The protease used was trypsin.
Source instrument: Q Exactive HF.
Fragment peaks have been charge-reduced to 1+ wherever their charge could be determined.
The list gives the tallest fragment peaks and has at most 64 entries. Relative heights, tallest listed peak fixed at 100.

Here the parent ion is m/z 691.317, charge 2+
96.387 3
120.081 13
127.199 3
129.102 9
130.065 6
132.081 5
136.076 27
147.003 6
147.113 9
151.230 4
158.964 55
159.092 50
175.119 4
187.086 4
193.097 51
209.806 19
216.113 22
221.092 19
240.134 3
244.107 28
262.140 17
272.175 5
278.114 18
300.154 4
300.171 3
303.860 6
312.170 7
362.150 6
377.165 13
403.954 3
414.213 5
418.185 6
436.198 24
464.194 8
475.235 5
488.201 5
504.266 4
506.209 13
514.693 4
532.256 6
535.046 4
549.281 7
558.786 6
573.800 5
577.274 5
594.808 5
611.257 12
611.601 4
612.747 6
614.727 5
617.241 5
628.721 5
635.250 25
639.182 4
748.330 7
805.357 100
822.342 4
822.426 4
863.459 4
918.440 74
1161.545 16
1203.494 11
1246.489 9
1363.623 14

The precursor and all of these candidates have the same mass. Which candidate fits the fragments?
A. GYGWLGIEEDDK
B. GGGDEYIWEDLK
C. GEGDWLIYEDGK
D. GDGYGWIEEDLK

Answer: A
Matched fragment ions of the b and y series: 13 for A, 2 for B, 2 for C and 2 for D.

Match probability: 99%
Explained peaks: y1 +K = 147.113; y2 +D = 262.140; y3 +D = 377.165; y4 +E = 506.209; y5 +E = 635.250; y6 +I = 748.330; y7 +G = 805.357; y8 +L = 918.440; y10 +GW = 1161.545; b2 +GY = 221.092; b3 +G = 278.114; b4 +W = 464.194; b5 +L = 577.274; y1-H2O = 129.102; y4-H2O = 488.201; y5-H2O = 617.241; a2 = 193.097; a4 = 436.198; a5 = 549.281; internal GW-CO = 216.113; internal GW = 244.107; internal WL-CO = 272.175; internal GIE = 300.154; internal WL = 300.171; internal GWLG = 414.213; imm Y = 136.076; imm W = 159.092